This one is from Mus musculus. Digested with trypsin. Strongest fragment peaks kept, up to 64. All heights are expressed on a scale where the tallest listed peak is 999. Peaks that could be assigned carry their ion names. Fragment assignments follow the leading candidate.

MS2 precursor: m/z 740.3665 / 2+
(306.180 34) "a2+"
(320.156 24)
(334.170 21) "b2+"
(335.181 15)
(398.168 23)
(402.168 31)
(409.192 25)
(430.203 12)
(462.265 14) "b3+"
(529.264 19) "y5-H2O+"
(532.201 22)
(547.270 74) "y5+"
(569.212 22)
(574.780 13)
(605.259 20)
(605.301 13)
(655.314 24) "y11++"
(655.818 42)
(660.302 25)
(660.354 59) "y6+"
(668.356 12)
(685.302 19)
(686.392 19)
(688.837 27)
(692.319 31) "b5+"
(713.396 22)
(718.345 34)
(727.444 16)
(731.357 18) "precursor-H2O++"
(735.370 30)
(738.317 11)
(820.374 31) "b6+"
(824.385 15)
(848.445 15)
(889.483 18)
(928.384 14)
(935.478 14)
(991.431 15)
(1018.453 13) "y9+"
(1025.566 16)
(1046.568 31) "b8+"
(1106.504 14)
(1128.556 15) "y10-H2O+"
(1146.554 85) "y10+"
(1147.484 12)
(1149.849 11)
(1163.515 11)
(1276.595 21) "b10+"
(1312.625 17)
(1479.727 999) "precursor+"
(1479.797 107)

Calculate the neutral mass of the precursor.
(m/z − 1.00728) × 2 = 1478.718 Da.

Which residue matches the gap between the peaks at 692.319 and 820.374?
Peak-to-peak difference 128.055; matches glutamine (Q), residue mass 128.059.

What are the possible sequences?
(cam)-LYKDDQLLDDGK 0.85

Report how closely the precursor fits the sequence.
Calculated m/z 740.3699 implies an error of -4.6 ppm.

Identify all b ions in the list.
b2, b3, b5, b6, b8 and b10.